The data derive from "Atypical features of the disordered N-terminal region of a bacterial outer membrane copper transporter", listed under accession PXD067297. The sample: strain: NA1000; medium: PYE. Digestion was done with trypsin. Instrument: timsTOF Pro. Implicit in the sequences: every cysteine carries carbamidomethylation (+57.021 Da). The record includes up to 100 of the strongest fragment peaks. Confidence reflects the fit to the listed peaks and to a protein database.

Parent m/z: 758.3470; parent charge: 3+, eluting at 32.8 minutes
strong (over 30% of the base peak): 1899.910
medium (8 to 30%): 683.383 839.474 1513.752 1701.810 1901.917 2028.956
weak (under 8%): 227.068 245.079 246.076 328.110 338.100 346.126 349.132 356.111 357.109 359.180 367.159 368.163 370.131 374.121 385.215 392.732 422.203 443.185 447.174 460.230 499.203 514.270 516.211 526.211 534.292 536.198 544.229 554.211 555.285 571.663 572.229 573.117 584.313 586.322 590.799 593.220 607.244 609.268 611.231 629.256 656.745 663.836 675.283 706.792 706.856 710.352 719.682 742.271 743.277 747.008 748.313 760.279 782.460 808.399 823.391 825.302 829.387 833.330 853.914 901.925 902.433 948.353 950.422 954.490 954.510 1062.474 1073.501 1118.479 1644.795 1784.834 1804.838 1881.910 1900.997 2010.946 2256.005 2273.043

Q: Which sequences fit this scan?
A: EDEPTGMTSEELDGVVAQTHK - 0.99

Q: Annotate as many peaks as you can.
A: y(3) 385.22, y(5) 584.31, y(6) 683.38, y(7) 782.46, y(8) 839.47, y(9) 954.51, y(10)^2 534.29, y(13)^2 706.86, y(14) 1513.75, y(15) 1644.80, y(16) 1701.81, y(17)^2 901.93, y(18) 1899.91, y(19) 2028.96, b(2) 245.08, b(3) 374.12, b(5) 572.23, b(7) 760.28, b(9) 948.35, y(17)-18 1784.83, y(18)-18 1881.91, y(19)-18 2010.95, b(2)-18 227.07, b(3)-18 356.11, b(5)-18 554.21, b(6)-18 611.23, b(7)-18 742.27, a(3) 346.13, a(5) 544.23, int. TSEE 447.17, y(17)^2 13C 902.43

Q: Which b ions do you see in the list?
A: b2, b3, b5, b7 and b9.

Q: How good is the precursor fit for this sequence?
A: The m/z calculates to 758.3461, so the error is +1.2 ppm.